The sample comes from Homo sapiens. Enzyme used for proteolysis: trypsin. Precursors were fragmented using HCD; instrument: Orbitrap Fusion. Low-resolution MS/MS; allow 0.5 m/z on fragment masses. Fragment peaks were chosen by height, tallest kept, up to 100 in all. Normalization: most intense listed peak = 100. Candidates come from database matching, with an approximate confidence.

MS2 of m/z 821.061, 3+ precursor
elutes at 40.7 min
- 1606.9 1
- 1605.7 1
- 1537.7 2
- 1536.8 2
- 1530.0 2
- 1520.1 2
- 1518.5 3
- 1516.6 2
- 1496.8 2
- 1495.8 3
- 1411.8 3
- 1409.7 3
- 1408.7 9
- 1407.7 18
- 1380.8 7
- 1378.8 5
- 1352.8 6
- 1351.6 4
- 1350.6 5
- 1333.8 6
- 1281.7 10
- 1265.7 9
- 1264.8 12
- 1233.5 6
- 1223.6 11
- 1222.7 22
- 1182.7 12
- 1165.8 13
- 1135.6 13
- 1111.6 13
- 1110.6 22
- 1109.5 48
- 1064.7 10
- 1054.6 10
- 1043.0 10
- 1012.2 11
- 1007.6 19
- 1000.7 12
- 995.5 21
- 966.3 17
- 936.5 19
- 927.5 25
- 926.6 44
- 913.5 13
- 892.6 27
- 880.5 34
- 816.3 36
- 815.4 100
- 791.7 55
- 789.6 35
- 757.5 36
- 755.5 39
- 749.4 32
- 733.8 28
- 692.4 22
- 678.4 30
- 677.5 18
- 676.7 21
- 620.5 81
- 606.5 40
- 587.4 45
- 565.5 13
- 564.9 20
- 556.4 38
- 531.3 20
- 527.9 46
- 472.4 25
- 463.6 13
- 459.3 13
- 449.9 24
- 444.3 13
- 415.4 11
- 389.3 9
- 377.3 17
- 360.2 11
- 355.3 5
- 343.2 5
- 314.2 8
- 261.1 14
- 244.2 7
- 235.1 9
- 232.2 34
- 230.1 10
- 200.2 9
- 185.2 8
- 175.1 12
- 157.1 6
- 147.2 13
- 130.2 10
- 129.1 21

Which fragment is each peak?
[(175.1, "y1 +R"), (232.2, "y2 +G"), (444.3, "y4 +PD"), (531.3, "y5 +S"), (678.4, "y6 +F"), (749.4, "y7 +A"), (880.5, "y8 +M"), (995.5, "y9 +D"), (1109.5, "y10 +N"), (1222.7, "y11 +I"), (1350.6, "y12 +Q"), (1407.7, "y13 +G"), (606.5, "y17³⁺"), (789.6, "b7"), (926.6, "b8 +H"), (1054.6, "b9 +Q"), (527.9, "b9²⁺"), (556.4, "b10²⁺ +G"), (620.5, "b11²⁺ +Q"), (1352.8, "b12 +I"), (733.8, "b13²⁺ +N"), (791.7, "b14²⁺ +D"), (892.6, "b16²⁺ +MA"), (966.3, "b17²⁺ +F"), (157.1, "y1-H2O"), (1165.8, "y21-H2O²⁺"), (1000.7, "b18-H2O²⁺"), (815.4, "prec-H2O³⁺"), (927.5, "b8 isotope"), (1110.6, "y10 isotope"), (1223.6, "y11 isotope"), (1351.6, "y12 isotope"), (1408.7, "y13 isotope")]

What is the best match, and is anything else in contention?
IVREFSGHQGQINDMAFSPDGR (prob. 99%)

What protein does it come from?
WD repeat-containing protein 36 (WDR36, Q8NI36), residues 558 to 579.